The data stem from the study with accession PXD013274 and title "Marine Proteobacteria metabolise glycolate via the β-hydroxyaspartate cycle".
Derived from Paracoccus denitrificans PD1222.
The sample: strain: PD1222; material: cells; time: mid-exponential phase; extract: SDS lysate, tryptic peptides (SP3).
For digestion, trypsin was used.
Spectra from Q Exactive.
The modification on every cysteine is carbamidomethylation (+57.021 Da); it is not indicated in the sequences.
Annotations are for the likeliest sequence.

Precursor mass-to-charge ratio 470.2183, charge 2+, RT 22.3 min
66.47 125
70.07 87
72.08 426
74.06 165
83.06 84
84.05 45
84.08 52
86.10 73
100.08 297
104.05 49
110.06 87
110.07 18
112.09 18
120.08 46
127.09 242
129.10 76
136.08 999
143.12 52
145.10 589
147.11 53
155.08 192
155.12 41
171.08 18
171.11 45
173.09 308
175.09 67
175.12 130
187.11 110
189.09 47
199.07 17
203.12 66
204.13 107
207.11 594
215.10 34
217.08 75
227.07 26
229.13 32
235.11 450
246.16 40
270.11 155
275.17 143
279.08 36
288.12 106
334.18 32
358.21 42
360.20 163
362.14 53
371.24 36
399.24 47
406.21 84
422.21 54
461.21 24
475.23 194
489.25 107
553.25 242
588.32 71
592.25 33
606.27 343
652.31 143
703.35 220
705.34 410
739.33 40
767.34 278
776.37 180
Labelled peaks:
- 147.11: y1 +K
- 204.13: y2 +G
- 275.17: y3 +A
- 422.21: y4 +M[Oxidation]
- 553.25: y5 +M
- 652.31: y6 +V
- 767.34: y7 +D
- 173.09: b2 +AT
- 288.12: b3 +D
- 129.10: y1-H2O
- 187.11: y2-NH3
- 358.21: y4-CH4SO
- 489.25: y5-CH4SO
- 588.32: y6-CH4SO
- 703.35: y7-CH4SO
- 155.08: b2-H2O
- 270.11: b3-H2O
- 145.10: a2
- 461.21: precursor-H2O²⁺
- 72.08: imm. V
- 74.06: imm. T
- 84.08: imm. K-NH3
- 104.05: imm. M
Proposed sequence: ATDVMM[Oxidation]AGK (confidence 50%); or ATDVM[Oxidation]MAGK (confidence 50%)
The doubt is over which residue is modified.
Protein: Adenosylhomocysteinase (ahcY, A1B5H5)
Taxon: Paracoccus denitrificans
Apparently also in the isolation window: YAVMDNAR [z=2] - y1 175.12, b2 235.11, y2 246.16, b3 334.18, y3 360.20, y4 475.23, y5 606.27, y6 705.34, y7 776.37